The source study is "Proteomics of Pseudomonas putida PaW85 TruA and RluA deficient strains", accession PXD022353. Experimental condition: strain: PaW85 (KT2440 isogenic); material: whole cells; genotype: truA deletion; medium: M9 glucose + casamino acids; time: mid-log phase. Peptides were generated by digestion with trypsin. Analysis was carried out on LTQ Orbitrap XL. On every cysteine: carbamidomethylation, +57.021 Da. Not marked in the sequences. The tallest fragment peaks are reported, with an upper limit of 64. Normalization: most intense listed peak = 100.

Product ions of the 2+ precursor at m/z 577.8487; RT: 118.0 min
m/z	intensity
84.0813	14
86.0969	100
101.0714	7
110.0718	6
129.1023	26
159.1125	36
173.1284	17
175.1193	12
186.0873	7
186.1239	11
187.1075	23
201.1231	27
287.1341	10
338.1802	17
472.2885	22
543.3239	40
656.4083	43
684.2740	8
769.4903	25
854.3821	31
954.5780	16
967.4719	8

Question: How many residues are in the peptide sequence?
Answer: The peptide is 11 residues long.

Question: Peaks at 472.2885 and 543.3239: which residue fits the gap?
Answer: The step is 71.0354; alanine (A) has residue mass 71.0371 and matches it.

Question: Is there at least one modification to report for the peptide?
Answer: No modification to report.

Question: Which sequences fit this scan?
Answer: VTGQLIAPLSR - confident

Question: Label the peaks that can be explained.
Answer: y1 = 175.1193, y4 = 472.2885, y5 = 543.3239, y6 = 656.4083, y7 = 769.4903, y9 = 954.5780, b2 = 201.1231, a2 = 173.1284, int. GQ = 186.0873, int. TGQ = 287.1341, imm. L/I = 86.0969, imm. Q = 101.0714

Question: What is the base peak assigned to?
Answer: m/z 86.0969 is labelled imm. L/I, which refers to the immonium ion of leucine or isoleucine.

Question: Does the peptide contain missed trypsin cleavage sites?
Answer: No missed sites.

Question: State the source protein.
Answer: 3-methylmercaptopropionyl-CoA dehydrogenase (PP_3554, Q88H11), residues 50 to 60.